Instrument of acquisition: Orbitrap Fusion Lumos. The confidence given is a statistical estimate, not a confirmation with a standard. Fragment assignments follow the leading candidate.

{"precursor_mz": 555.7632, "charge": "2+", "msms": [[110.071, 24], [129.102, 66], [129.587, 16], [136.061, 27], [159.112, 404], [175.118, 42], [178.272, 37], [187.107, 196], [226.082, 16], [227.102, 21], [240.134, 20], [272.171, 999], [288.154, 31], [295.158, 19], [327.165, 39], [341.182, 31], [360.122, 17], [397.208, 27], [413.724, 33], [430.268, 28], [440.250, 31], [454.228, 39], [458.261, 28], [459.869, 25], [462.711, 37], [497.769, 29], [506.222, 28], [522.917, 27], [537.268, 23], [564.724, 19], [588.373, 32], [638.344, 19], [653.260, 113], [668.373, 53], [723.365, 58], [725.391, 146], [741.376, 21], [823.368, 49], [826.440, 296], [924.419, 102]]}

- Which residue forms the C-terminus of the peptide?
  Residue: arginine (R).

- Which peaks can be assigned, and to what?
  175.118: y1+, 272.171: y2+, 653.260: y5+, 823.368: y7+, 924.419: y8+, 462.711: y8++, 187.107: b2+, 288.154: b3+, 458.261: b5+, 668.373: y6-H3PO4+, 725.391: y7-H3PO4+, 826.440: y8-H3PO4+, 413.724: y8-H3PO4++, 327.165: b4-H2O+, 440.250: b5-H2O+, 741.376: b8-H3PO4+, 159.112: a2+, 430.268: a5+

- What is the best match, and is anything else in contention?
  {"SVTGLS(ph)VDPR": 0.99}